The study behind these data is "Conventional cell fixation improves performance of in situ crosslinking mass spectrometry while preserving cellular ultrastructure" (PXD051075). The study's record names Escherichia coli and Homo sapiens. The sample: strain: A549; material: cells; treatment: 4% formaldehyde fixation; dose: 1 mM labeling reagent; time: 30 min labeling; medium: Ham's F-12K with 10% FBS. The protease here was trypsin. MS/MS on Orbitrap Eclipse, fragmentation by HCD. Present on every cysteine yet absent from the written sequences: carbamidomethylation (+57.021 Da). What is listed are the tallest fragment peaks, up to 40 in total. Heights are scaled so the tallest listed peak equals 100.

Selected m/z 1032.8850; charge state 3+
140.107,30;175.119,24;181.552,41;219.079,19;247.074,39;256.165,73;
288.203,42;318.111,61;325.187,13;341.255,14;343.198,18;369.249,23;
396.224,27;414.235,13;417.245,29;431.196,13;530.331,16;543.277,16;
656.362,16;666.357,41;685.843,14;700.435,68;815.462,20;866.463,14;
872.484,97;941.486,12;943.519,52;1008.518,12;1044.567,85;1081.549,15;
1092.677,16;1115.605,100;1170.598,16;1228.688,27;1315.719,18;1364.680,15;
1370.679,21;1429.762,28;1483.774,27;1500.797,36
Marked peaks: 175.119 (y1 +R), 288.203 (y2 +L), 417.245 (y3 +E), 530.331 (y4 +I), 700.435 (y6 +GL), 815.462 (y7 +D), 872.484 (y8 +G), 943.519 (y9 +A), 1044.567 (y10 +T), 1115.605 (y11 +A), 1228.688 (y12 +L), 1315.719 (y13 +S), 1429.762 (y14 +N), 1500.797 (y15 +A), 256.165 (b3 +AAI), 369.249 (b4 +I), 656.362 (b7 +SAE), 1170.598 (b12), 1370.679 (b14 +AE), 685.843 (b14^2), 1483.774 (b15 +L), 1081.549 (b11-18), 341.255 (a4), 325.187 (SK(prop)A-18 internal), 343.198 (SK(prop)A internal), 414.235 (SK(prop)AA internal)
Matches:
- AAIISAEGDSK(prop)AAELIANSLATAGDGLIELR 90%
Molecular formula: C133H226N36O48
Calculated monoisotopic mass: 3095.6350 Da
Mass error: -0.6 ppm
Intensity explained: 72%
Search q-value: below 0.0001
Protein: Prohibitin 1 (PHB1, P35232)
Position in protein: 209-239
Taxon: Homo sapiens
Precursor neutral mass: 3095.633 Da